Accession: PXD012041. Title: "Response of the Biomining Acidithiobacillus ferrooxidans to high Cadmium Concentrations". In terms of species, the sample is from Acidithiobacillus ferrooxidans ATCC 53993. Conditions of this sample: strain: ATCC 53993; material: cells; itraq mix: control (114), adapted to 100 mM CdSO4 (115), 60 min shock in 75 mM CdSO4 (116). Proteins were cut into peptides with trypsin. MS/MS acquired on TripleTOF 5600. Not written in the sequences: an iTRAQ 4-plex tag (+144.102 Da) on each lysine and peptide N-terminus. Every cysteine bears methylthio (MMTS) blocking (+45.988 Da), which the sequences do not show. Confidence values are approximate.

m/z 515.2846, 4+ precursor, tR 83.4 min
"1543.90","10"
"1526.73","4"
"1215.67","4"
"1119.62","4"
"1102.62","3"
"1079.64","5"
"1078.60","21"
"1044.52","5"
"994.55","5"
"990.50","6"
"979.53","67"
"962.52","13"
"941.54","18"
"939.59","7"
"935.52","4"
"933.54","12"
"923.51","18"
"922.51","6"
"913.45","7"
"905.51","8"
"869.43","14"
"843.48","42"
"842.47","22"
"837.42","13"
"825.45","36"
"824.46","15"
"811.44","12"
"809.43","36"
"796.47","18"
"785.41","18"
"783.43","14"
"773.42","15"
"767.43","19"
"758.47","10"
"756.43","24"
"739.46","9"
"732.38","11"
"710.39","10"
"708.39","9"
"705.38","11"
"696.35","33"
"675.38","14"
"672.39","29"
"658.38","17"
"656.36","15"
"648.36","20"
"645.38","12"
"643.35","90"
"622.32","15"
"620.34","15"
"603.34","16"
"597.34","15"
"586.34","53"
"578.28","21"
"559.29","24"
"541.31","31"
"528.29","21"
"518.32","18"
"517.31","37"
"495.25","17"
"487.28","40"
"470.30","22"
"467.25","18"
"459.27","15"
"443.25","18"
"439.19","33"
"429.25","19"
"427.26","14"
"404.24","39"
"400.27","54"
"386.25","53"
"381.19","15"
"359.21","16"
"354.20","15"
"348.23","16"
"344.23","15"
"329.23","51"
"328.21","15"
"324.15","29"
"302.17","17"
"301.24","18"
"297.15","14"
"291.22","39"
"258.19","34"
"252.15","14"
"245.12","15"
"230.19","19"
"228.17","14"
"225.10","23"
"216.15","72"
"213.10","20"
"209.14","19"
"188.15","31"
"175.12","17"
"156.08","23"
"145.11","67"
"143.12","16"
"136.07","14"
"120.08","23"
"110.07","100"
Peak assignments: 110.07 Imm-H; 145.11 cleaved tag; 156.08 y1+; 230.19 a1+; 258.19 b1+; 381.19 int SHVG; 386.25 b2+; 439.19 y4+; 586.34 b4+; 643.35 b5+; 696.35 y6+; 708.39 y13++; 756.43 b6+; 809.43 y7+; 825.45 b7-H2O+; 843.48 b7+; 922.51 y8+; 923.51 b16++; 962.52 b8-H2O+; 979.53 y9+; 1078.60 y10+; 1215.67 y11+
Peptide: LQEAGISHVGLLTRPEGH
ID confidence: high
Molecular formula: C87[13C]3H148N27[15N]O27; Calculated mass: 2057.1140 Da; Error: -2.3 ppm; Intensity explained: 36%; Protein: Protein TolR (tolR, A0A2W1K1B9); Position in protein: 119-136; Species: Acidithiobacillus ferrooxidans; Neutral mass: 2057.109 Da; Stretches of unproven order: E3-A4, T13-R14, P15-E16